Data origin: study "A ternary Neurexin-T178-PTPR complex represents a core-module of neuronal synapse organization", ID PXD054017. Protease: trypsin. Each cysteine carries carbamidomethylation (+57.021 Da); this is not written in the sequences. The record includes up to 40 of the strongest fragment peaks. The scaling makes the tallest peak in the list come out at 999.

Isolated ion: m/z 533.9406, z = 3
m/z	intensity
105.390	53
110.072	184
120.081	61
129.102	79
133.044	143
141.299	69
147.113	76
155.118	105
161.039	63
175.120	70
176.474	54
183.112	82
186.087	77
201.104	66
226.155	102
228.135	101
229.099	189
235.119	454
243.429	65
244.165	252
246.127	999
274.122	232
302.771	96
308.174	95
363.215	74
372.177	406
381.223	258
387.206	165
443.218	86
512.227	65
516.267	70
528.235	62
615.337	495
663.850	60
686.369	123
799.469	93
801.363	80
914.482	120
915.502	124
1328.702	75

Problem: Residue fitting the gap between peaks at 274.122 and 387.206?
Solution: Spacing 113.084 -> leucine or isoleucine (L/I), residue mass 113.084.

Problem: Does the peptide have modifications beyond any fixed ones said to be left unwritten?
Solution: No, none.

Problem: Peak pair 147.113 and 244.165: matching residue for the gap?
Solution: The gap comes to 97.052. The residue that fits is proline (P), residue mass 97.053.

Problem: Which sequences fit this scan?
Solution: CLLNNADLAPHHPK
Certainty: 0.99
Could also be: none

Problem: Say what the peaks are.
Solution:
| m/z | ion |
|---|---|
| 246.127 | a(2) |
| 615.337 | y(5) |
| 235.119 | internal PH |
| 372.177 | internal PHH |
| 381.223 | y(3) |
| 244.165 | y(2) |
| 274.122 | b(2) |
| 110.072 | immonium H |
| 387.206 | b(3) |
| 133.044 | a(1) |
| 686.369 | y(6) |
| 914.482 | y(8) |
| 226.155 | y(2)-H2O |
| 228.135 | internal LN |
| 308.174 | y(5)²⁺ |
| 799.469 | y(7) |
| 443.218 | internal APHH |
| 801.363 | b(7) |
| 129.102 | y(1)-H2O |
| 186.087 | internal NA |
| 147.113 | y(1) |
| 363.215 | y(3)-H2O |
| 663.850 | y(12)²⁺ |

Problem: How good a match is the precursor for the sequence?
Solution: Since the calculated m/z is 533.9402, the error works out to +0.8 ppm.

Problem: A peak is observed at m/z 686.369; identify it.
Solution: At m/z 686.369: y(6), corresponding to the last 6 residues (APHHPK), charge 1+.

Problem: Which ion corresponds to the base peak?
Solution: That's a(2) at m/z 246.127, in other words the first 2 residues (CL), charge 1+, minus CO.

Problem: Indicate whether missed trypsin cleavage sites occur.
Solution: It has none.